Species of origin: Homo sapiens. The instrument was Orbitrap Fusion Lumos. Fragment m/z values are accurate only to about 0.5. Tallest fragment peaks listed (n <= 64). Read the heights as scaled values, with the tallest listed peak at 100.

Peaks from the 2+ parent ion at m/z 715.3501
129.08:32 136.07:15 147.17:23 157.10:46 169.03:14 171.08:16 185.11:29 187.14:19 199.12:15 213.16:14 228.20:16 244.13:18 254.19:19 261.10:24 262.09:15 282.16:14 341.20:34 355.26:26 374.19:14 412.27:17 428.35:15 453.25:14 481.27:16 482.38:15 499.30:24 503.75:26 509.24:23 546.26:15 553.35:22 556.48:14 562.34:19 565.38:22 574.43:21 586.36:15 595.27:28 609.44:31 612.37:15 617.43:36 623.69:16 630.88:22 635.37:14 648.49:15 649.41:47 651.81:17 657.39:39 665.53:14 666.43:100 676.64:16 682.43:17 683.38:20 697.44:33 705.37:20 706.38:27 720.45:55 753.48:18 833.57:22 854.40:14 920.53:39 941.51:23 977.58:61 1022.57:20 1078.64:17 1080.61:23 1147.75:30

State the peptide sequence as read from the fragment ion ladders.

The uncharged mass of the precursor at m/z 715.3501 (2+) is 1428.686 Da.

y series, reading in from the C-terminus, initial value water plus a proton (19.018):
y1 147.17: +128.15 = K/Q
y2 261.10: +113.93 = N
y3 374.19: +113.09 = L/I
y5 562.34: +188.15 = a gap, perhaps G + M, or S + T
y6 649.41: +87.07 = S
y7 720.45: +71.04 = A
y8 833.57: +113.12 = L/I
y9 920.53: +86.96 = S
y10 977.58: +57.05 = G
y11 1078.64: +101.06 = T
What is left from the last y ion to MH+: 351.05 = an unresolved gap

b series read N-terminus first; origin at a proton (1.007):
b2 185.11: +184.10 = a gap, perhaps A + L/I, or P + S
b4 453.25: +268.14 = a gap, perhaps H + M

From b 185.11, y 1078.64 and the neutral mass: 166.95 = an unresolved gap

So far the sequence reads [184.10][166.95]TGSLAS[188.15]LN(K/Q), with masses in place of the unread parts. I and L are not distinguished.

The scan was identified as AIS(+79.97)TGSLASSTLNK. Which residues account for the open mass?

Gap 184.10 -> AI (184.121)
Gap 166.95 -> S(+79.97) (166.998)
Gap 188.15 -> ST (188.080)
Calculated mass 1428.686 Da; observed 1428.686 Da.

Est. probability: 95%
Annotated peaks: parent-H3PO4 2+ 666.43, y10 977.58, y7 720.45, y6 649.41, a2 157.10, y9 920.53, y1-H2O 129.08, y12-H3PO4 1147.75, b2 185.11, parent-H2O 2+ 706.38, b4-H3PO4 355.26, b6-H3PO4 499.30, y2 261.10, y1 147.17, y13-H3PO4 2+ 630.88, y8 833.57, b8-H3PO4 683.38, y5 562.34, b3-H3PO4 254.19, b5-H3PO4 412.27, y11 1078.64, b7-H3PO4 612.37, b4 453.25, y3 374.19